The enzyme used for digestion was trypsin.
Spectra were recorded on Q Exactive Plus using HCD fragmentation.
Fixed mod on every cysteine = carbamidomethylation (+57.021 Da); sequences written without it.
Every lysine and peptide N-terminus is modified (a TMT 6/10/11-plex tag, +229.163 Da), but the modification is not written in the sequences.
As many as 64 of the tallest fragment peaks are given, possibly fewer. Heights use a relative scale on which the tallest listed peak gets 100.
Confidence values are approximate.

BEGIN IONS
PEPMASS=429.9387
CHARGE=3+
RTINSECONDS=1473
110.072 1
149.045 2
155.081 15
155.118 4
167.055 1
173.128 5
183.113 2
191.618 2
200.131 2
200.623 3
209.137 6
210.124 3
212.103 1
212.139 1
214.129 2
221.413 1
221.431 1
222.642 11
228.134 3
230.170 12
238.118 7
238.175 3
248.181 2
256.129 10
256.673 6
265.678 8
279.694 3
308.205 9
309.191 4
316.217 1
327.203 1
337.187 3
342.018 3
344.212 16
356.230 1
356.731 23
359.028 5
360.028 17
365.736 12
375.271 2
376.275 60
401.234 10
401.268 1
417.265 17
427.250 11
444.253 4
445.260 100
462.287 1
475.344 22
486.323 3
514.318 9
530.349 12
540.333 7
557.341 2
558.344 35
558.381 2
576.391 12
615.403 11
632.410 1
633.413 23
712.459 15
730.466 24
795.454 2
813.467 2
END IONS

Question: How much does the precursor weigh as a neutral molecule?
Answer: It is 1286.794 Da, since (m/z − 1.00728) × 3 gives that value.

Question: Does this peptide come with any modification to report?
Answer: No modifications to list.

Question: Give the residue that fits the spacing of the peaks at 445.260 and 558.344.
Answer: The match is leucine or isoleucine (L/I): gap 113.084, residue mass 113.084.

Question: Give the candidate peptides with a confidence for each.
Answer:
- NTIPGTVK | secure

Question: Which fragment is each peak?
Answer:
* 376.275 = y1 +K
* 475.344 = y2 +V
* 238.175 = y2++
* 576.391 = y3 +T
* 633.413 = y4 +G
* 730.466 = y5 +P
* 365.736 = y5++
* 344.212 = b1 +N
* 445.260 = b2 +T
* 558.344 = b3 +I
* 813.467 = b6 +PGT
* 558.381 = y3-H2O
* 279.694 = y3-H2O++
* 615.403 = y4-H2O
* 308.205 = y4-H2O++
* 712.459 = y5-H2O
* 356.731 = y5-H2O++
* 427.250 = b2-H2O
* 540.333 = b3-H2O
* 795.454 = b6-H2O
* 316.217 = a1
* 417.265 = a2
* 530.349 = a3
* 155.081 = internal-PG
* 238.118 = internal-PGT-H2O
* 256.129 = internal-PGT
* 230.170 = intact tag

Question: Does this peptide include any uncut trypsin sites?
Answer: None present.

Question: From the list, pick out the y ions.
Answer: y1, y2, y3, y4 and y5.

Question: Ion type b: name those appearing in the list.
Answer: b1, b2, b3 and b6.

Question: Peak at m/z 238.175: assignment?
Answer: Identity of m/z 238.175: y2++ - the last 2 residues (VK), charge 2+.